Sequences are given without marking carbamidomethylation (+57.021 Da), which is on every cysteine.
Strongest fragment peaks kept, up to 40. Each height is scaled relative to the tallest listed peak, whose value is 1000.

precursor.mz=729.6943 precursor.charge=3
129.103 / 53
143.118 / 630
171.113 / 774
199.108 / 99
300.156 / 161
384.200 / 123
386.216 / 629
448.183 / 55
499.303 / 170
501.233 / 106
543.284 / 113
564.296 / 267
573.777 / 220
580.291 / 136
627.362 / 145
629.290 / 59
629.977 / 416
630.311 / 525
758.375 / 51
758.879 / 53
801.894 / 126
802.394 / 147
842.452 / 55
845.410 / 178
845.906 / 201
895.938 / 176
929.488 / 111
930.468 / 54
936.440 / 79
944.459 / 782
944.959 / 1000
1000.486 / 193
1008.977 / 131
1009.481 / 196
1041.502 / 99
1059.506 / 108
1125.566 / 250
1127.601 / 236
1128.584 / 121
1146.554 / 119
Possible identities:
  AVEPTSSQQIPNRETSEAN[Deamidated]K: 0.50
  AVEPTSSQQIPN[Deamidated]RETSEANK: 0.40
From protein: Probable methyltransferase-like protein 25 (METTL25, Q8N6Q8); Location: 322-341; Precursor neutral mass: 2186.061 Da
Peak assignments (best match): 129.103 (y1-H2O); 143.118 (a2); 171.113 (b2); 199.108 (PT internal); 300.156 (b3); 501.233 (PTSSQ internal); 573.777 (y10^2+); 629.290 (PTSSQQ internal); 629.977 (y17^3+); 630.311 (y11^2+); 758.375 (y13^2+); 758.879 (y13^2+ isotope); 801.894 (y14^2+); 802.394 (y14^2+ isotope); 845.410 (y15^2+); 845.906 (y15^2+ isotope); 895.938 (y16^2+); 944.459 (y17^2+); 944.959 (y17^2+ isotope); 1008.977 (y18^2+); 1009.481 (y18^2+ isotope); 1146.554 (y10)

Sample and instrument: In terms of species, the sample is from Homo sapiens. Which fragmentation method? HCD.